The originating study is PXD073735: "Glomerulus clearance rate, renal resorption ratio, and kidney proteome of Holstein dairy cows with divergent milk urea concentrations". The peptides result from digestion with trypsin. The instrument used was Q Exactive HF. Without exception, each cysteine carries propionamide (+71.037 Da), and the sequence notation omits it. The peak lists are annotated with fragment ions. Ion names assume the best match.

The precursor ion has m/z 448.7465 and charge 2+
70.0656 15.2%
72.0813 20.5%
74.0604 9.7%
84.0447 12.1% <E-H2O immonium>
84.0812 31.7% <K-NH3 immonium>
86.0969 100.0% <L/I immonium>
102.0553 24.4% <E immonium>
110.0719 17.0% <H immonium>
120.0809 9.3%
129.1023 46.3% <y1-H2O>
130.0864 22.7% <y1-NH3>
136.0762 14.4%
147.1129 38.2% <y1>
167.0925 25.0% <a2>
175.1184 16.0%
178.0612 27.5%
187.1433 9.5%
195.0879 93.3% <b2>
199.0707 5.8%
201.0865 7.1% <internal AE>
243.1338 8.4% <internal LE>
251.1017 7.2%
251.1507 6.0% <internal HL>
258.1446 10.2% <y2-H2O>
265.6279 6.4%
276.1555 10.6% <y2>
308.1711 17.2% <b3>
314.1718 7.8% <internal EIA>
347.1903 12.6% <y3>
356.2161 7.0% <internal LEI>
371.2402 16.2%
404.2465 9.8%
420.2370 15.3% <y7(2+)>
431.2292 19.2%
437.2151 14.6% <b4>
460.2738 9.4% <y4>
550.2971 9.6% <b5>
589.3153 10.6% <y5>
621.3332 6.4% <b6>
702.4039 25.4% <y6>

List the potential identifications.
GHLEIAEK 0.99

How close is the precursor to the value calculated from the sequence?
The calculated m/z comes out at 448.7454, for an error of +2.4 ppm.